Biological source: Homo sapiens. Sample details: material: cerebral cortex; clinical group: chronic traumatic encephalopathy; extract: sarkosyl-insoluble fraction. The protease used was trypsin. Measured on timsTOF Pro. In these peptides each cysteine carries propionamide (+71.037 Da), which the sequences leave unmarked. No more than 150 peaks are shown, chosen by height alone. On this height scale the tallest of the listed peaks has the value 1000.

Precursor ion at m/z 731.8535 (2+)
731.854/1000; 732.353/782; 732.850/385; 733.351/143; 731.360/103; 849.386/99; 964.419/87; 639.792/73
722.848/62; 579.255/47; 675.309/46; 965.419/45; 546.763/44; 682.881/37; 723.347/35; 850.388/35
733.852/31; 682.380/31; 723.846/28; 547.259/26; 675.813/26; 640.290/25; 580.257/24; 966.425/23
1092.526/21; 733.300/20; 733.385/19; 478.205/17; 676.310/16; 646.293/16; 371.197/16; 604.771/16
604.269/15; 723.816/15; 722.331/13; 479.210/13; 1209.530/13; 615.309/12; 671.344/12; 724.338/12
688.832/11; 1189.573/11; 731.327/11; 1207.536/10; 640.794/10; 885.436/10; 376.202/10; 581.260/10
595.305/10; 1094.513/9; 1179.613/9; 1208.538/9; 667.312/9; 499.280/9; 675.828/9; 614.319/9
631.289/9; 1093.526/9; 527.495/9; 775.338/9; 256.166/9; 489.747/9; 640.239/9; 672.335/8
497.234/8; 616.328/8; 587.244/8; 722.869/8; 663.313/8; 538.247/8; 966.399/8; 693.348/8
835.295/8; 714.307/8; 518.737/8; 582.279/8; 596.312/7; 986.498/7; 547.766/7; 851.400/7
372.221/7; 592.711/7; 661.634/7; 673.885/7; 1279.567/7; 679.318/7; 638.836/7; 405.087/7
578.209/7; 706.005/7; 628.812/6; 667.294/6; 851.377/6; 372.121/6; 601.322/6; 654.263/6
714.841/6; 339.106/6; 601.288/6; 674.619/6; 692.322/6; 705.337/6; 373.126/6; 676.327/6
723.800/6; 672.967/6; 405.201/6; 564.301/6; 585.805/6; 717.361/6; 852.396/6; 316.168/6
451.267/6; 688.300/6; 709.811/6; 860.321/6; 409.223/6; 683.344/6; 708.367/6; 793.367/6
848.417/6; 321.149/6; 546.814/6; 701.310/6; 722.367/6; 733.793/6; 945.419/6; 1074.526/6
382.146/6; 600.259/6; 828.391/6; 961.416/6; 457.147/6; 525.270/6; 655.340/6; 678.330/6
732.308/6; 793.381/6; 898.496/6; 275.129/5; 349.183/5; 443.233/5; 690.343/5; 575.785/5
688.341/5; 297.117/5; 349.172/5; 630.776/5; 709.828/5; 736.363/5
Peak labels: 478.205 is y3 +CER, 579.255 is y4 +T, 678.330 is y5 +V, 849.386 is y7 +GN, 964.419 is y8 +D, 1092.526 is y9 +K, 546.763 is y9++, 1207.536 is y10 +D, 604.269 is y10++, 639.792 is y11++ +A, 675.309 is y12++ +A, 256.166 is b3 +LAA, 371.197 is b4 +D, 499.280 is b5 +K, 614.319 is b6 +D, 671.344 is b7 +G, 775.338 is y6-NH3, 538.247 is y9-NH3++, 630.776 is y11-H2O++, 631.289 is y11-NH3++, 722.848 is prec-H2O++, 731.854 is prec++, 547.259 is y9++ isotope, 547.766 is y9++ 2nd isotope, 580.257 is y4 isotope, 581.260 is y4 2nd isotope, 604.771 is y10++ isotope, 640.290 is y11++ isotope, 640.794 is y11++ 2nd isotope, 675.813 is y12++ isotope, 676.310 is y12++ 2nd isotope, 723.347 is prec-H2O++ isotope, 723.846 is prec-H2O++ 2nd isotope, 732.353 is prec++ isotope, 732.850 is prec++ 2nd isotope, 733.351 is prec++ 3rd isotope, 850.388 is y7 isotope, 965.419 is y8 isotope, 966.425 is y8 2nd isotope, 1093.526 is y9 isotope, 1208.538 is y10 isotope
Call: LAADKDGNVTCER - secure
PTMs: only the fixed ones; Elemental formula: C58H99N19O23S; Monoisotopic mass: 1461.6882 Da; Error: +2.9 ppm; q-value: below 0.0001; Species: Homo sapiens; Precursor neutral mass: 1461.692 Da